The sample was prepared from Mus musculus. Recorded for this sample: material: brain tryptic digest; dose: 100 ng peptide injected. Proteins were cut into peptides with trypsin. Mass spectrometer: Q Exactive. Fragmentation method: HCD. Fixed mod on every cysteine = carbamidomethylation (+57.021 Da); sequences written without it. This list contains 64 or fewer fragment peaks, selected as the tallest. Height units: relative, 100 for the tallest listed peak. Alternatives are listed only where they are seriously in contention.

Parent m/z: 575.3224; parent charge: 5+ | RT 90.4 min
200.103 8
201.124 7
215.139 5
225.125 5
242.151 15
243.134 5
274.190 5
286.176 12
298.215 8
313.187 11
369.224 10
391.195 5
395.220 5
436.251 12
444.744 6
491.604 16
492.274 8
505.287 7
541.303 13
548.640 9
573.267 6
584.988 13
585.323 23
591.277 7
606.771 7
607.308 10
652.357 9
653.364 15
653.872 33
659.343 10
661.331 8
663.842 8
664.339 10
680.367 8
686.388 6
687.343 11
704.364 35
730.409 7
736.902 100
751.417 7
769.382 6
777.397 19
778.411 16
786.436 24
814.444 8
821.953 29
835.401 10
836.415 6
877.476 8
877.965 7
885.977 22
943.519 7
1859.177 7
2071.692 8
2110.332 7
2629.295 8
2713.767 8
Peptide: LALENYITALQAVPPRPHHVFNMLK (0.90)
Modified residues: none
Elemental formula: C133H210N36O33S
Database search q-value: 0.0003
Protein: Amyloid-beta precursor protein (App, P12023)
Measured neutral mass: 2871.576 Da
Residues the ladder does not order: L1-L3, E4-N5, I7-L10, P14-H18, N22-K25
Peak identities: {"505.287": "y4+", "652.357": "y5+", "751.417": "y6+", "444.744": "y7++", "736.902": "y12++", "491.604": "y12+++", "786.436": "y13++", "821.953": "y14++", "885.977": "y15++", "298.215": "b3+", "541.303": "b5+", "704.364": "b6+", "877.476": "y15-NH3++", "687.343": "b6-NH3+", "200.103": "internal QA", "215.139": "internal IT", "225.125": "internal LE-H2O", "242.151": "internal LQ", "243.134": "internal LE", "286.176": "internal ITA", "313.187": "internal ALQ"}